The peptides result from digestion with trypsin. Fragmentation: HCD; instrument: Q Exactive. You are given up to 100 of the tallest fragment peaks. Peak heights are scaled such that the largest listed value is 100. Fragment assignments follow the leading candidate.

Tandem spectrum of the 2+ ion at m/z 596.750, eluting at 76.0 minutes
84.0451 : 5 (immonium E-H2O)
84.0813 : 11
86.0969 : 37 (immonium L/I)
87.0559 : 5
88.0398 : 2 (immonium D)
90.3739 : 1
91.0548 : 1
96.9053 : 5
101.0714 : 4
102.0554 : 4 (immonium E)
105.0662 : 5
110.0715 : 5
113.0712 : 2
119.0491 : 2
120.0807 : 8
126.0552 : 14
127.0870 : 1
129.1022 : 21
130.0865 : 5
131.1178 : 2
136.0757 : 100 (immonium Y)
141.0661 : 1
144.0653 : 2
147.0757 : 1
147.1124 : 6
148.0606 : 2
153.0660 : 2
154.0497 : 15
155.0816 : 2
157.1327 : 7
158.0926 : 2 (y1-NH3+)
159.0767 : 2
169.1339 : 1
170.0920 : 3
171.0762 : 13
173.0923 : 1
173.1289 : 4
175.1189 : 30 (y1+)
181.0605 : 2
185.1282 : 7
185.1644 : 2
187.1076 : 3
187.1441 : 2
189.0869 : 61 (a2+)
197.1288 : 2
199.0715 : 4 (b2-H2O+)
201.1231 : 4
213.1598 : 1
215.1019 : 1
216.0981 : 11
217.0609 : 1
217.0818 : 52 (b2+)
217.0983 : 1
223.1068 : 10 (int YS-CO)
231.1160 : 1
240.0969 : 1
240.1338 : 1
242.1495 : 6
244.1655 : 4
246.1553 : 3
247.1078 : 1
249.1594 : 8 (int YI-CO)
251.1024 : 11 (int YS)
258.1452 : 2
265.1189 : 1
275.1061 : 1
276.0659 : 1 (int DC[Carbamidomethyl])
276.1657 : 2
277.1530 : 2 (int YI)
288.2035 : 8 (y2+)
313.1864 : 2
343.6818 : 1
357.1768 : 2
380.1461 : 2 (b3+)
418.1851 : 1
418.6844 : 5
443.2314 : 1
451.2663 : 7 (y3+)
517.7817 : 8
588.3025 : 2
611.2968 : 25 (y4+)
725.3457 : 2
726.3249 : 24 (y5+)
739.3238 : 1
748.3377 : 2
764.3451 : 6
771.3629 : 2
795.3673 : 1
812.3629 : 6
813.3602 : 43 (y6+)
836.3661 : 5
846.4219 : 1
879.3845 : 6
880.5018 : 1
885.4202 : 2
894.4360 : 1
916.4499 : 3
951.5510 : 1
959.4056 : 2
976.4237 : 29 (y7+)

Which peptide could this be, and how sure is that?
SEYSDC[Carbamidomethyl]YIR, probability 99%